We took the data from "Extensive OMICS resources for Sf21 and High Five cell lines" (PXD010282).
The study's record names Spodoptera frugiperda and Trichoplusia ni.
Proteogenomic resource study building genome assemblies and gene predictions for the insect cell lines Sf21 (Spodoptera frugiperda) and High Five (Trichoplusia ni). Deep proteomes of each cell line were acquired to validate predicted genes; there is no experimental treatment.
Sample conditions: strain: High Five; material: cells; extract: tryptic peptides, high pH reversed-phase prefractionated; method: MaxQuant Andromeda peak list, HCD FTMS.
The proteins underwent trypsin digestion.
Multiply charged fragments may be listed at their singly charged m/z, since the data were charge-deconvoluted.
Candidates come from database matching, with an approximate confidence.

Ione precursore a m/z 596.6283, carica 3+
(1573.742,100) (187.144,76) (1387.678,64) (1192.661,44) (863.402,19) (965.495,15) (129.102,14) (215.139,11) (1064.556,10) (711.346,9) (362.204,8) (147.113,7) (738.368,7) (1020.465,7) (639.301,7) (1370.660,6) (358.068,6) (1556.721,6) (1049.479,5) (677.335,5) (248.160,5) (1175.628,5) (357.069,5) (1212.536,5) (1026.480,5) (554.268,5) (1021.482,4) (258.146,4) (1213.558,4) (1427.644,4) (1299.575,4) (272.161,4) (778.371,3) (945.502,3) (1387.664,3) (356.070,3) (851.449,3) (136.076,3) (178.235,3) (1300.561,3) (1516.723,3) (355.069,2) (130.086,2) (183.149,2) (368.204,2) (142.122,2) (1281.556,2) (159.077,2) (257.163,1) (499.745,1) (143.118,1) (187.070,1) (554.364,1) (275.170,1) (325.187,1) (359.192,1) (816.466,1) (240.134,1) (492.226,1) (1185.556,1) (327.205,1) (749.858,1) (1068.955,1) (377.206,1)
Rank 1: TIGEPNRPPDWYSQK, 0.99
Elemental formula: C80H118N22O25 | Calculated mass: 1786.8638 Da | Error: -0.4 ppm
What each peak is: 1573.74 [y(13)] | 187.14 [a(2)] | 1387.68 [y(11)] | 129.10 [y(1)-H2O] | 215.14 [b(2)] | 711.35 [y(5)] | 362.20 [y(3)] | 147.11 [y(1)] | 1370.66 [y(11)-NH3] | 1556.72 [y(13)-NH3] | 677.34 [internal PNRPPD] | 258.15 [y(2)-NH3] | 272.16 [b(3)] | 778.37 [y(13)-H2O(2+)] | 136.08 [immonium Y] | 1516.72 [y(12)] | 130.09 [y(1)-NH3] | 368.20 [internal PNR] | 159.08 [internal GE-CO] | 257.16 [y(2)-H2O] | 187.07 [internal GE] | 275.17 [y(2)] | 749.86 [y(12)-H2O(2+)]